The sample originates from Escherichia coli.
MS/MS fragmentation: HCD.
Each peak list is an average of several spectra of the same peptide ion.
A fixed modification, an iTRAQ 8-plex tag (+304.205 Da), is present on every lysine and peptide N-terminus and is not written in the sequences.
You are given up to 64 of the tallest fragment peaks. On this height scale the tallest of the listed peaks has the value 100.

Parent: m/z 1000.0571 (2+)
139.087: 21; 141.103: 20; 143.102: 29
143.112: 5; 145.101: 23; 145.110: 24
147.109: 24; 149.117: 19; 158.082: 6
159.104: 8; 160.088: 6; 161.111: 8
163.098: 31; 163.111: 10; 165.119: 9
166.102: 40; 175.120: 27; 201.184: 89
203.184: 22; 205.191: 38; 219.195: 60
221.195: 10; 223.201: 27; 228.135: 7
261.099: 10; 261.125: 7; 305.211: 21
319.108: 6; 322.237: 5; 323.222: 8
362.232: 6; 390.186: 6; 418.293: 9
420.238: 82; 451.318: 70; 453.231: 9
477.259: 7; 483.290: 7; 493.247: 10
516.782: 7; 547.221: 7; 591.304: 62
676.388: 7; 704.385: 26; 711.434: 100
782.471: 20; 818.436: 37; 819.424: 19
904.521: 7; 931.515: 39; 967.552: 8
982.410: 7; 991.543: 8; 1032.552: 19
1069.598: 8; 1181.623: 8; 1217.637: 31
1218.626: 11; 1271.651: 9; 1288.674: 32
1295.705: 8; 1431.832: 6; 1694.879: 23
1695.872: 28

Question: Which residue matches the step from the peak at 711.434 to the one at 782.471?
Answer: The gap comes to 71.037. The residue that fits is alanine (A), residue mass 71.037.

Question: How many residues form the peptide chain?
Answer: The peptide has 13 residues.

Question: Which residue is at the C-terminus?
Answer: It is lysine (K).

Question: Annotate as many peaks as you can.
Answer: 451.32 y1 +K, 711.43 y3 +PY, 782.47 y4 +A, 967.55 y6 +GQ, 1295.71 y9 +NLT, 420.24 b1 +D, 477.26 b2 +G, 591.30 b3 +N, 704.39 b4 +L, 818.44 b5 +N, 931.52 b6 +L, 1032.55 b7 +T, 1217.64 b9 +GQ, 1288.67 b10 +A, 1271.65 b10-NH3, 676.39 a4, 991.54 p-NH3++, 228.14 internal NL, 261.13 internal PY, 305.21 intact tag, 1218.63 b9 13C

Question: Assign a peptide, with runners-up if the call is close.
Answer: DGNLNLTGQAPYK
P(correct): 99%
Other possibilities: n/a

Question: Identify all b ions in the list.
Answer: b1, b2, b3, b4, b5, b6, b7, b9 and b10.

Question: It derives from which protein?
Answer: Cytoskeleton protein RodZ (rodZ, P27434), residues 283 to 295.